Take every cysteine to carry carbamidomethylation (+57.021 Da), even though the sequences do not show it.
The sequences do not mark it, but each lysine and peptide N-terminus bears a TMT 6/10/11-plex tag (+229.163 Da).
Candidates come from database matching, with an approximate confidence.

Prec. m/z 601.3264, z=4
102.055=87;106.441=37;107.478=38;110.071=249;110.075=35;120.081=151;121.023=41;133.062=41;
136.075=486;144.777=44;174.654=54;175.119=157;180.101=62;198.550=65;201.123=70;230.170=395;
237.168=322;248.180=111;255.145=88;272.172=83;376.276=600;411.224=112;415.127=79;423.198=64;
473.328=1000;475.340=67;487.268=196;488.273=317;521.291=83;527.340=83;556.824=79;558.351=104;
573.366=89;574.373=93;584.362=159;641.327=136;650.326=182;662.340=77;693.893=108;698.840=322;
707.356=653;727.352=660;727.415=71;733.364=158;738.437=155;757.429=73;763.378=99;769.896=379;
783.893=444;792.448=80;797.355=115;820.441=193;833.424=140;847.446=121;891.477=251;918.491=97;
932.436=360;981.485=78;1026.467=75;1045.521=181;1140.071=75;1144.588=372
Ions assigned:
102.055	immonium E
110.071	immonium H
136.075	immonium Y
230.170	cleaved tag
237.168	y(2)²⁺
376.276	y(1)
423.198	internal HN[+0.9840]GI
473.328	y(2)
574.373	y(3)
641.327	b(9)²⁺
698.840	b(10)²⁺
727.352	b(11)²⁺
727.415	y(11)-NH3²⁺
783.893	b(12)²⁺
833.424	b(13)²⁺
932.436	b(6)
1045.521	b(7)
1144.588	b(8)
Candidate: CINAEDIVHN[+0.9840]GIVYTPK
Confidence: high
Runners-up: n/a
Modifications: deamidation on N10; Monoisotopic mass: 2401.2717 Da; Explained intensity: 52%; Bond coverage: 11 of 16; Order not fixed by the main ion series: C1-D6

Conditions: The sample is from Felis catus. Sample details: material: kidney medulla. Digest: trypsin. Acquisition was done on Orbitrap Fusion Lumos.